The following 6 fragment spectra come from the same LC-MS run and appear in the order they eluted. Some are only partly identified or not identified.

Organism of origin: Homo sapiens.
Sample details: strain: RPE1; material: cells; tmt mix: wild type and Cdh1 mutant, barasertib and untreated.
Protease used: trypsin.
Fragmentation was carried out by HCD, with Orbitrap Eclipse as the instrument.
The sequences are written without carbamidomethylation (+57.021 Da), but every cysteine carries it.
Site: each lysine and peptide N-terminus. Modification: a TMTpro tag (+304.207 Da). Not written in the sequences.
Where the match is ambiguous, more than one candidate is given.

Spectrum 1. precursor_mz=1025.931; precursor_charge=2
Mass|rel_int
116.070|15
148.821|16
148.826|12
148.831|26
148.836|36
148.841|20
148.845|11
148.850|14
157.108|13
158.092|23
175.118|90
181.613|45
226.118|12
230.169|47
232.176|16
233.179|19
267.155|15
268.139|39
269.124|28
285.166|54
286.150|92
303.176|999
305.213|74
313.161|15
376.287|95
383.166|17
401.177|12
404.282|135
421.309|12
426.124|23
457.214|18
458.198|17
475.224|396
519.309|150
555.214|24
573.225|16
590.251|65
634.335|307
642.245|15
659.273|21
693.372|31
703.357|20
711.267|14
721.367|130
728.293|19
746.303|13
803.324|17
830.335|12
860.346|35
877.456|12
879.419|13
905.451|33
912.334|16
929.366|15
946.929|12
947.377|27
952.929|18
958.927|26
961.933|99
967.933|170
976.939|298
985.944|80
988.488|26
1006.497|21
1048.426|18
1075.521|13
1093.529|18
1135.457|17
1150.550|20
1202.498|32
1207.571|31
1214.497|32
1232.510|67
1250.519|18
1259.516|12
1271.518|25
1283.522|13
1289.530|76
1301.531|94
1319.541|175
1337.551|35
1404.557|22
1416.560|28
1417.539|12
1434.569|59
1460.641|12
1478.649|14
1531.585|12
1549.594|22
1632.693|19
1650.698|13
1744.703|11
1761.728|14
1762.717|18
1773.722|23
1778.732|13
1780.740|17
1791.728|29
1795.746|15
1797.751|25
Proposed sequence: VDDSPSTSGGSS[+79.9663]DGDQR
P(correct): 75%
Could also be: VDDSPSTSGGS[+79.9663]SDGDQR (25%)
These differ only in where the modification sits.
Annotation (first sequence):
ion	m/z
y2	303.176
y4	475.224
b3	634.335
precursor-H3PO4++	976.939
y14-H3PO4	1319.541
b2	519.309
b1	404.282
b4	721.367
a1	376.287
y2-NH3	286.150
y1	175.118
cleaved tag	305.213
y13-H3PO4	1232.510
y5	590.251
y15-H3PO4	1434.569
y2-H2O	285.166
y9-H3PO4	860.346
b6	905.451
a4	693.372
b10	1207.571
y10-H3PO4	947.377
b7-H2O	988.488
y1-NH3	158.092
y16-H3PO4	1549.594
y6-H3PO4	659.273
b7	1006.497
b9	1150.550
b4-H2O	703.357
y4-H2O	457.214
b8	1093.529
y11-H3PO4	1048.426
y4-NH3	458.198
y12-H3PO4	1135.457
y8-H3PO4	803.324
y5-NH3	573.225
b13-H3PO4	1478.649
y7-H3PO4	746.303
b8-H2O	1075.521
b15-H3PO4	1650.698
y1-H2O	157.108
a6	877.456
y3-NH3	401.177

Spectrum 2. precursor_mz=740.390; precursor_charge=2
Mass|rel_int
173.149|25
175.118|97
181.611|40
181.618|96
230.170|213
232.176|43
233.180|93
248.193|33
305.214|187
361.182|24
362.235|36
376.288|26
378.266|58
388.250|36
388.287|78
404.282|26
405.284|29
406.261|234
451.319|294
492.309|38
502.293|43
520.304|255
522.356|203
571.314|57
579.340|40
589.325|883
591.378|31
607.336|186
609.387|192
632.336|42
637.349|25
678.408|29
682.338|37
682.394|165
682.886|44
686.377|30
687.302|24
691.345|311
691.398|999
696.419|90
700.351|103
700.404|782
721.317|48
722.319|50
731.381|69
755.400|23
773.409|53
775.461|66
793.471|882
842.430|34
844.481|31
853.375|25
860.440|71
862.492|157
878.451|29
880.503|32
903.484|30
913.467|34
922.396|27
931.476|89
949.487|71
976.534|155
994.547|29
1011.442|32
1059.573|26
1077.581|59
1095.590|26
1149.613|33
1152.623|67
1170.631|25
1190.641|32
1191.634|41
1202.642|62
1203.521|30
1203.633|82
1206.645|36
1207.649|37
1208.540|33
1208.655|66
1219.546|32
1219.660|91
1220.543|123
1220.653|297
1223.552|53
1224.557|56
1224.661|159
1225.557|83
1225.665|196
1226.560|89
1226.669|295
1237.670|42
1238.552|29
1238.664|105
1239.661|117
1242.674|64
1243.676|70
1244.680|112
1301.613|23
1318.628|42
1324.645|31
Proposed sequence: TNS[+79.9663]PSSAK
P(correct): 99%
Could also be: none in contention
Annotation:
ion	m/z
precursor-H3PO4++	691.398
b3-H3PO4	589.325
y5	793.471
y1	451.319
b2	520.304
b1	406.261
y2	522.356
y3	609.387
cleaved tag	305.214
y6-H3PO4	862.492
y7-H3PO4	976.534
y4	696.419
b7-H3PO4	931.476
b6-H3PO4	860.440
precursor-H2O++	731.381
y5-H2O	775.461
a1	378.266
b5-H3PO4	773.409
b2-H2O	502.293
a2	492.309
b7-H2O	1011.442
y3-H2O	591.378
b4-H3PO4	686.377
y4-H2O	678.408
b5-H2O	853.375
b3	687.302

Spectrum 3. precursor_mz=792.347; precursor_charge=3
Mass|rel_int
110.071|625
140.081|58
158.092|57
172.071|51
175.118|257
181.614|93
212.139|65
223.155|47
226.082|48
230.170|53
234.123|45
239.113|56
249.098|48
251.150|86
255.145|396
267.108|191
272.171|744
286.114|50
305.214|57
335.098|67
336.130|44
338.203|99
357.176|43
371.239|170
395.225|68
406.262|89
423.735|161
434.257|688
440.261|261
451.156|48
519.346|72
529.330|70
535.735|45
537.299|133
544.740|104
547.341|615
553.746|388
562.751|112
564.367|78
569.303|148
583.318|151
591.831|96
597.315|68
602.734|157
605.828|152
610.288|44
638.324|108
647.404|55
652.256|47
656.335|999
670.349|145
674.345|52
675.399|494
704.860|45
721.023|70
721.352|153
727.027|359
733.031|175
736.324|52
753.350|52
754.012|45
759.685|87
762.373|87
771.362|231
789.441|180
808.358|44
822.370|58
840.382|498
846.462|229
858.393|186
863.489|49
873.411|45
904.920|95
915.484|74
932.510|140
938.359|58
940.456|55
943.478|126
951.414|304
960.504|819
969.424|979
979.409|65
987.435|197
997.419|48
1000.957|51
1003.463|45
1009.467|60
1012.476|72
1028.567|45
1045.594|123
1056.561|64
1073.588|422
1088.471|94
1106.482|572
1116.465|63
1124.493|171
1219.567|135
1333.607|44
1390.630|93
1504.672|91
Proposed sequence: EIQNGNLHES[+79.9663]DSES[+79.9663]VPR
P(correct): 98%
Could also be: none in contention
Annotation:
ion	m/z
y6-H3PO4	656.335
b6	960.504
y2	272.171
b1	434.257
immonium H	110.071
b2	547.341
b3	675.399
b7	1073.588
y2-NH3	255.145
y4-H3PO4	440.261
y1	175.118
y7-H3PO4	771.362
b5	846.462
internal HE	267.108
b4	789.441
y3	371.239
y10-H3PO4++	602.734
b8++	605.828
y5-H3PO4	569.303
b9++	670.349
a6	932.510
b6-NH3	943.478
a7	1045.594
a1	406.262
precursor-H3PO4+++	759.685
b11-H3PO4++	762.373
internal LH	251.150
a2	519.346
b2-H2O	529.330
b8-NH3++	597.315
b7-NH3	1056.561
y8-H3PO4	938.359
cleaved tag	305.214
y1-NH3	158.092
internal HE-CO	239.113
a3	647.404
internal NG	172.071
internal NGN	286.114
internal HE-H2O	249.098
internal LH-CO	223.155
b10-H3PO4++	704.860

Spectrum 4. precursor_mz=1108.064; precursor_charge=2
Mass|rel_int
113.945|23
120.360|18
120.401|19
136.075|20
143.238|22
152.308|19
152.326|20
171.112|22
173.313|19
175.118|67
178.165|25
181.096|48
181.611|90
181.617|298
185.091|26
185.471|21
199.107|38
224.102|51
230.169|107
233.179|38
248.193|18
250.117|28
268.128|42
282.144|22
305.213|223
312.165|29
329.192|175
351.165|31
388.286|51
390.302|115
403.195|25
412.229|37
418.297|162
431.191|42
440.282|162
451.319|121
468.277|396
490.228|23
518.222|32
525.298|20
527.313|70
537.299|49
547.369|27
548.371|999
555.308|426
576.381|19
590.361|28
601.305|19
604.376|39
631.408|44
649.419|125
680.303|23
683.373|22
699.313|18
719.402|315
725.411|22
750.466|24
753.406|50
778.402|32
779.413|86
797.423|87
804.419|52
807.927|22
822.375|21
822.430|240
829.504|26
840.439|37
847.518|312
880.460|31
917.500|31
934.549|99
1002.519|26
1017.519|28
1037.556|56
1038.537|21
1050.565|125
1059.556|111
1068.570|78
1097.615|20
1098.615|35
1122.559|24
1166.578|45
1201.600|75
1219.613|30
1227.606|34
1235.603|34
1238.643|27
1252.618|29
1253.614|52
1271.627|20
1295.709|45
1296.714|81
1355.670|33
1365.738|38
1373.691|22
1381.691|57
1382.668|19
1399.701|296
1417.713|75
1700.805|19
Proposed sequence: YSPTS[+79.9663]PTYSPTTPK
P(correct): 90%
Could also be: YSPTSPTYS[+79.9663]PTTPK (5%)
These differ only in where the modification sits.
Annotation (first sequence):
ion	m/z
y2	548.371
b2	555.308
b1	468.277
y5	847.518
b5-H3PO4	822.430
cleaved tag	305.213
a1	440.282
y3	649.419
y1	451.319
y6	934.549
a2	527.313
b4	753.406
b2-H2O	537.299
internal PT-H2O	181.096
y9	1295.709
y3-H2O	631.408
internal PT	199.107
internal SP	185.091
y5-H2O	829.504
y4	750.466
a4	725.411
internal PT-CO	171.112
y7	1097.615
immonium Y	136.075

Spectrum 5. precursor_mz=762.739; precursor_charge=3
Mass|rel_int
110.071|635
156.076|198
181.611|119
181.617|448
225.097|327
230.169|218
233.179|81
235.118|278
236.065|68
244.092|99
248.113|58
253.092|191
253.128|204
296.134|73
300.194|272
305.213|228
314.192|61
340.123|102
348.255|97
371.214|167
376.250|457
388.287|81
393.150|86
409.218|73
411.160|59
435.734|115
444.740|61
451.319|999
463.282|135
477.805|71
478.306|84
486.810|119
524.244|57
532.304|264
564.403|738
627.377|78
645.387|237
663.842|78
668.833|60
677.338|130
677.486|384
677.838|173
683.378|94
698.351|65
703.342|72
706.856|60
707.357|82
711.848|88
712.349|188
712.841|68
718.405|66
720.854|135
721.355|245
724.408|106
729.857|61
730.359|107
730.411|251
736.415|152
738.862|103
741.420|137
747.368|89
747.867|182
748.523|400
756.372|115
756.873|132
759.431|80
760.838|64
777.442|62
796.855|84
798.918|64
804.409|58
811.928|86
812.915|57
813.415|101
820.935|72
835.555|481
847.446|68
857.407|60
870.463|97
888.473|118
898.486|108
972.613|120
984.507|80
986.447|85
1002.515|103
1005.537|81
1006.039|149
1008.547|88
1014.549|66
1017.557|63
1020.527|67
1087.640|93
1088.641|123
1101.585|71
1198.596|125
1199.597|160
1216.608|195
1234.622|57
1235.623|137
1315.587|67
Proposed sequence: ASS[+79.9663]LNENVDHSALLK
P(correct): 98%
Could also be: none in contention
Annotation:
ion	m/z
y1	451.319
y2	564.403
immonium H	110.071
y5	835.555
b1	376.250
y4	748.523
y3	677.486
internal HS	225.097
b3-H3PO4	532.304
b4-H3PO4	645.387
cleaved tag	305.213
b9-H3PO4	1216.608
internal DH	253.092
b10-H3PO4++ isotope	677.838
b2	463.282
b11-H3PO4++	720.854
b12-H3PO4++ isotope	756.873
b10-H3PO4++	677.338
y7 isotope	1088.641
y6	972.613
y6++	486.810
b6-H3PO4	888.473
b12-H3PO4++	756.372
b7-H3PO4	1002.515
internal DHS	340.123
b13-H3PO4++ isotope	813.415
internal NE	244.092
a1	348.255
y7	1087.640
b6	986.447
y6-H2O++ isotope	478.306
b5-H3PO4	759.431
internal HSAL	409.218
internal HSA	296.134
b8-H3PO4	1101.585
y6-H2O++	477.805
b11-H2O++	760.838
b5	857.407
internal DHSA	411.160
b13-H3PO4++	812.915

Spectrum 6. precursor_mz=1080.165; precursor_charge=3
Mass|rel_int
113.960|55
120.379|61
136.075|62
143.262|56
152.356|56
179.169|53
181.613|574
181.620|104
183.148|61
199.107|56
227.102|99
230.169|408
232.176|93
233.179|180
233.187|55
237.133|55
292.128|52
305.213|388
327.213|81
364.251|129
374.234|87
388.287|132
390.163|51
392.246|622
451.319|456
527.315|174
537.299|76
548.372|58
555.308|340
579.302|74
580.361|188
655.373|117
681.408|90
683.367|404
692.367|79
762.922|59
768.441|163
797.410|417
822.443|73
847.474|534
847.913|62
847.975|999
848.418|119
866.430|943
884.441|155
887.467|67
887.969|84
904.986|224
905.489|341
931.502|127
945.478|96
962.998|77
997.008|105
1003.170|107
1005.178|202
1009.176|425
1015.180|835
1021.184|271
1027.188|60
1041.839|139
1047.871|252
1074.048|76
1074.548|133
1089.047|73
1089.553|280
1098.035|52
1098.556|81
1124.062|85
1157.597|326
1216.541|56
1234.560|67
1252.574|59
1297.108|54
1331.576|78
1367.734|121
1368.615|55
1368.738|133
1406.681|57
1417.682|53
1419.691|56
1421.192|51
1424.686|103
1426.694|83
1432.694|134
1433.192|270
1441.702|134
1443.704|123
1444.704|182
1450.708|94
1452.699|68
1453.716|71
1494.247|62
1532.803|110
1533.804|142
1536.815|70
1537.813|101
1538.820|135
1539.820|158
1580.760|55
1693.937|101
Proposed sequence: SYQNSPS[+79.9663]S[+79.9663]DDGIRPLPEYSTEK
P(correct): 55%
Could also be: SYQNS[+79.9663]PSS[+79.9663]DDGIRPLPEYSTEK (35%); SYQNS[+79.9663]PS[+79.9663]SDDGIRPLPEYSTEK (5%)
These differ only in where the modification sits.
Annotation (first sequence):
ion	m/z
y12++ isotope	847.975
b5-H2O	866.430
b1	392.246
y12++	847.474
y1	451.319
b4	797.410
b3	683.367
cleaved tag	305.213
y13++ isotope	905.489
b2	555.308
y7	1157.597
y13++	904.986
y2	580.361
a2	527.315
y4	768.441
b5	884.441
y9 isotope	1368.738
a1	364.251
y5	931.502
y9	1367.734
a3	655.373
y15-H3PO4++	997.008
y12	1693.937
y3	681.408
internal GIR	327.213
b2-H2O	537.299
y7++	579.302
immonium Y	136.075
internal PEY	390.163